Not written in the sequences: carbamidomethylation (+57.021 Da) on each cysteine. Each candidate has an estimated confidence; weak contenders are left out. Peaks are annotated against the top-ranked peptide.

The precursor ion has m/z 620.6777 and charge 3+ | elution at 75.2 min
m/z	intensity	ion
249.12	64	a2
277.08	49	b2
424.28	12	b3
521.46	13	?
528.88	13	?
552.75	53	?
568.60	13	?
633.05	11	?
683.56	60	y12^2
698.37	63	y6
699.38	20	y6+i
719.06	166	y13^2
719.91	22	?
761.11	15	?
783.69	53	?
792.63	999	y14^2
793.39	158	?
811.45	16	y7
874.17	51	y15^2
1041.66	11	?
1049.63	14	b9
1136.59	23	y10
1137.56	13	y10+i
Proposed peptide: LYFATKPEVISYSITK (almost certain, 99%)
Mods: none; Molecular formula: C89H138N18O25; Calculated mass: 1859.0081 Da; Cleavages seen: 7 of 15; From protein: DUF1410 domain-containing protein (mhp446, Q600K9); Residues: 1636-1651; Organism: Mesomycoplasma hyopneumoniae; Neutral mass: 1859.011 Da; Residues the ladder does not order: T5-K6, P7-V9, S11-K16

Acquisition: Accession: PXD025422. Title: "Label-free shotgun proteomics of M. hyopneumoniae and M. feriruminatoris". Species in the dataset: Mesomycoplasma hyopneumoniae 232 and Mycoplasma feriruminatoris. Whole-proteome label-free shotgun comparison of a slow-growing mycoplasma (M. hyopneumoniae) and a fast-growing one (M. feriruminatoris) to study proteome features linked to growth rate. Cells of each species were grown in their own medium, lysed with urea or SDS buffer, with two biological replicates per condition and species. Proteolysis was carried out with trypsin. For these measurements the instrument was LTQ Orbitrap Velos and fragmentation was done by CID. Fragments were measured at unit resolution, so match them within 0.5 m/z.